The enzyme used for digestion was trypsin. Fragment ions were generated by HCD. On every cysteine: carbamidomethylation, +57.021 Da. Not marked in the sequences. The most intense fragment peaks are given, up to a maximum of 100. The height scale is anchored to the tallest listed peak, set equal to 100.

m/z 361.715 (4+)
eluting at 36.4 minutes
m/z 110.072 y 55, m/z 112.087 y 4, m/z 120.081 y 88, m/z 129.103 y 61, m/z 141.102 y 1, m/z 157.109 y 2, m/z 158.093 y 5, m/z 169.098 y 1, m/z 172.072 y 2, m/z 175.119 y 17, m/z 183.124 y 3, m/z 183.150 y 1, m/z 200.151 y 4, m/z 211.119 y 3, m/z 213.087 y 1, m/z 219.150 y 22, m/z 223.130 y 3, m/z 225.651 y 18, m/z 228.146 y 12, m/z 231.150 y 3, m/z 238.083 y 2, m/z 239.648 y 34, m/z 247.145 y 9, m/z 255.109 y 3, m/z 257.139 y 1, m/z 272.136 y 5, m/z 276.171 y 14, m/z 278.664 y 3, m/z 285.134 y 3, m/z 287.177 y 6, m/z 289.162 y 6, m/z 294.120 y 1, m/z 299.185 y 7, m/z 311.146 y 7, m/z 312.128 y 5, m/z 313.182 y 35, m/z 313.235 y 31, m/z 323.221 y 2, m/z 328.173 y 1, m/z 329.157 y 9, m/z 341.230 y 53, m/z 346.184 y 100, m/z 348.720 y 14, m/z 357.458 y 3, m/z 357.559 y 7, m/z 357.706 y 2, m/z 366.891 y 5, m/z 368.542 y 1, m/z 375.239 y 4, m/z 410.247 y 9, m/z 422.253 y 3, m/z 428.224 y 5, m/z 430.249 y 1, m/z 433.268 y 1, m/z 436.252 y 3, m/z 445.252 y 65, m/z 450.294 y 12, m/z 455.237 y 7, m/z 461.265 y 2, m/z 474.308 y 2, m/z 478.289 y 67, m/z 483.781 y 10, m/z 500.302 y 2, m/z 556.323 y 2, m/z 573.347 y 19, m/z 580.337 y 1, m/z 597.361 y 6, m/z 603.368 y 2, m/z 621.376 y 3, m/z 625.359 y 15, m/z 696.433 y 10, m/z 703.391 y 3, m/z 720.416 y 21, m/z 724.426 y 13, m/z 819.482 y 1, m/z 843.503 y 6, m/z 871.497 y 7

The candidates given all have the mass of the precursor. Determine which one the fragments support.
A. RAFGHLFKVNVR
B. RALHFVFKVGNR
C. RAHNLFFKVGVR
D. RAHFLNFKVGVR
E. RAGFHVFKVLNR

B, peptide RALHFVFKVGNR. The matched b and y ions number 2 for A, 23 for B, 2 for C, 6 for D and 4 for E.

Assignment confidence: 0.99
Assigned peaks: 110.07: imm. H; 112.09: imm. R-NH3; 120.08: imm. F; 157.11: y1-H2O; 158.09: y1-NH3; 172.07: int GN; 175.12: y1; 200.15: a2; 211.12: b2-NH3; 219.15: int FV-CO; 223.13: y4++; 228.15: b2; 239.65: b4++; 247.15: int FV; 257.14: int HF-CO; 272.14: y2-NH3; 276.17: int FK; 278.66: y5-NH3++; 285.13: int HF; 287.18: y5++; 289.16: y2; 313.18: b5++; 313.24: a3; 323.22: b3-H2O; 328.17: y3-H2O; 329.16: y3-NH3; 341.23: b3; 346.18: y3; 357.46: prec-NH3++++; 357.71: prec-NH3++++ 13C; 366.89: b9+++; 368.54: y9+++; 375.24: int VFK; 410.25: y7++; 428.22: y4-NH3; 436.25: b7++; 445.25: y4; 450.29: a4; 461.27: b4-NH3; 474.31: int VFKV; 478.29: b4; 483.78: y8++; 500.30: b8++; 556.32: y5-NH3; 573.35: y5; 597.36: a5; 625.36: b5; 696.43: a6; 703.39: y6-NH3; 720.42: y6; 724.43: b6; 819.48: y7; 843.50: a7; 871.50: b7